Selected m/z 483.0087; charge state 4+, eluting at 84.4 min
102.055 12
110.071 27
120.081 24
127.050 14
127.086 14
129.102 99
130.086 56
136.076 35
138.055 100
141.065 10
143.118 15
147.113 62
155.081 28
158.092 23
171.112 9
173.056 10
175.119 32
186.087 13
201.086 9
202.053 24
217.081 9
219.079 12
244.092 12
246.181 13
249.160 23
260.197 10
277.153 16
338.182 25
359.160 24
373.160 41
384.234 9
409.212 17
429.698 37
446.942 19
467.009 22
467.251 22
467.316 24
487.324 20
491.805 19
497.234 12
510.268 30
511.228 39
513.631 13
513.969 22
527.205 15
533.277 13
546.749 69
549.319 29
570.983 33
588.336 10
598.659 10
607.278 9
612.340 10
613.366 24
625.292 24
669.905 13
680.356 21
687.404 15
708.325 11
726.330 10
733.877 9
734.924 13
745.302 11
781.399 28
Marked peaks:
y1+ +K: 147.113
y2+ +V: 246.181
y9++: 491.805
y10++ +D: 549.319
y11++ +K: 613.366
y12++ +I: 669.905
y12+++: 446.942
y14+++ +AE: 513.631
y16+++ +GD: 570.983
b2+ +AM[Oxidation]: 219.079
y1-H2O+: 129.102
y1-NH3+: 130.086
b2-CH4SO+: 155.081
p-CH4SO++++: 467.009
imm(E): 102.055
y14+++ iso1: 513.969
Possible sequences:
  AM[Oxidation]GDAEIKDGERLPLAVK (prob. 0.90)
PTMs: oxidation on M2; Molecular formula: C82H141N23O28S; Precursor mass error: +1.0 ppm; Backbone bonds with an ion: 8 of 17; From protein: Coatomer subunit beta' (COPB2, P35606); Species: Homo sapiens; Observed mass: 1928.006 Da; Residues whose order the peaks leave open: A1-M2, G3-D4, A5-E6, G10-A16

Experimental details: The sample material stems from Homo sapiens. Digest: trypsin. The technique used to fragment the peptides was HCD.